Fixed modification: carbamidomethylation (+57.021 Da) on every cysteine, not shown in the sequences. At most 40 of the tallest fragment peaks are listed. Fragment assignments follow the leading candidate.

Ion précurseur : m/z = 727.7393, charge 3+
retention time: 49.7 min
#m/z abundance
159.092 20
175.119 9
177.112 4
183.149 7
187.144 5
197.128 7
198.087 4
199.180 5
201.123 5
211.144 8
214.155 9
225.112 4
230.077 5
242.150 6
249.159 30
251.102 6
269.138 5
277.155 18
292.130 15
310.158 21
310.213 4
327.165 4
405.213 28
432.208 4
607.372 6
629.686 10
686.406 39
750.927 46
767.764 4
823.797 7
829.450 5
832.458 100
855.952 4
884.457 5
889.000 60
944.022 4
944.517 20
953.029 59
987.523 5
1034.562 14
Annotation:
175.119  y1 +R
607.372  y10^2
686.406  y12^2 +GT
750.927  y13^2 +E
832.458  y14^2 +Y
889.000  y15^2 +I
953.029  y16^2 +Q
1034.562  y17^2 +Y
277.155  b2 +IY
405.213  b3 +Q
944.022  y16-H2O^2
944.517  y16-NH3^2
249.159  a2
201.123  internal-IS
214.155  internal-QI-CO
242.150  internal-QI
292.130  internal-YQ
Best candidate: IYQIYEGTSQIQRLIISR - 90%
Mods: none; Formula: C98H161N27O29; Intensity explained: 75%; Backbone bonds with an ion: 8 of 17; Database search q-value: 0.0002; Protein match: Medium-chain specific acyl-CoA dehydrogenase, mitochondrial (Mcad, Q9VSA3); Residues: 392-409; Order not fixed by the main ion series: G7-T8, S9-S17

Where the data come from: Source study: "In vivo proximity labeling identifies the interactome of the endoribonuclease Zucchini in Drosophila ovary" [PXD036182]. Organism(s): Drosophila melanogaster. Ovaries lysed in SDS, acetone precipitated, urea denatured, reduced, alkylated, trypsin digested; biotinylated peptides enriched on streptavidin beads and eluted with acetonitrile/TFA; label-free LC-MS/MS on Orbitrap Eclipse. Recorded for this sample: material: ovary; extract: streptavidin-enriched biotinylated peptides. Proteins were digested with trypsin. How were the spectra acquired? On Orbitrap Eclipse, using HCD.